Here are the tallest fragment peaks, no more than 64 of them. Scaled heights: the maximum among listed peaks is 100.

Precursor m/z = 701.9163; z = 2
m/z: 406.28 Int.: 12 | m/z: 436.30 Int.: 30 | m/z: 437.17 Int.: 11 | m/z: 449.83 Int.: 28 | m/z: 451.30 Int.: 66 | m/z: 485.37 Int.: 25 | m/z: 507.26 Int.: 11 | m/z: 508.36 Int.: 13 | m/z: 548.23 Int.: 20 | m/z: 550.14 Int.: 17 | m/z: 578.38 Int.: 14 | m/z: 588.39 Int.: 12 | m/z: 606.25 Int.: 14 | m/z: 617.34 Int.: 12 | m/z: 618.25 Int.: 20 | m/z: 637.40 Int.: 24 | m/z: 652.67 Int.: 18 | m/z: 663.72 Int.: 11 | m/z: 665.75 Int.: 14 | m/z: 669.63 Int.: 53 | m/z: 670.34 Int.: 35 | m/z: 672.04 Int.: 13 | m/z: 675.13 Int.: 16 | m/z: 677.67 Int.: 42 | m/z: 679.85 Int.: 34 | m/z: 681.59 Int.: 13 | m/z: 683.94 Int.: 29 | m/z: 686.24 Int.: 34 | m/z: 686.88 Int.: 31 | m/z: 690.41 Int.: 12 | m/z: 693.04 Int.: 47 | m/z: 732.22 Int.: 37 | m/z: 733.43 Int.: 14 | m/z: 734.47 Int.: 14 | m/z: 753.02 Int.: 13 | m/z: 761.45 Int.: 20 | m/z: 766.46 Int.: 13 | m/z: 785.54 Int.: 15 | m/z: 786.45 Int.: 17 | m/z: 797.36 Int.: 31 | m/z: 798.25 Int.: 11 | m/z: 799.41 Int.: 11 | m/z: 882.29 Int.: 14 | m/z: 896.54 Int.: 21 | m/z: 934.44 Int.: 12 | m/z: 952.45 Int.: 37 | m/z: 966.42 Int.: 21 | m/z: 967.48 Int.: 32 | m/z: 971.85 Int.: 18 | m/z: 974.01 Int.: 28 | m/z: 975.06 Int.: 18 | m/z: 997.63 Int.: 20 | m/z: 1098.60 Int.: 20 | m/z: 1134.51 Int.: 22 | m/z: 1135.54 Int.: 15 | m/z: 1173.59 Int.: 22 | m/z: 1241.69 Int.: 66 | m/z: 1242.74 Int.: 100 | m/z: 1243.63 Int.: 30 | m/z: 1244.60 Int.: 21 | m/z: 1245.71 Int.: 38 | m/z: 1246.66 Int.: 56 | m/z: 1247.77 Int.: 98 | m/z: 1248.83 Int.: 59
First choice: [TMTpro]-TTVC[Carbamidomethyl]SVK[TMTpro] [99%]
Calculated mass: 1401.8147 Da; Matched intensity: 21%; Cleavages seen: 6 of 6; Protein's organism: Mus musculus
Peak identities:
- 451.30: y1+
- 550.14: y2+
- 637.40: y3+
- 797.36: y4+
- 896.54: y5+
- 997.63: y6+
- 406.28: b1+
- 507.26: b2+
- 606.25: b3+
- 766.46: b4+
- 952.45: b6+
- 588.39: b3-H2O+
- 934.44: b6-H2O+
- 578.38: a3+
- 693.04: p-H2O++
- 798.25: y4+ 13C

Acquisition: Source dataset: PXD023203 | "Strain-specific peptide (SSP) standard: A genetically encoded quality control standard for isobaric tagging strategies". Species sampled: Mus musculus. Sample details: material: liver; mixed channels: liver from 8 mouse strains (129S1/SvImJ, A/J, C57BL/6J, CAST/EiJ, NOD/ShiLtJ, NZO/HlLtJ, PWK/PhJ, WSB/EiJ). The peptides result from digestion with trypsin. Run on Orbitrap Eclipse, fragmented with CID. Fragments were measured at unit resolution, so match them within 0.5 m/z.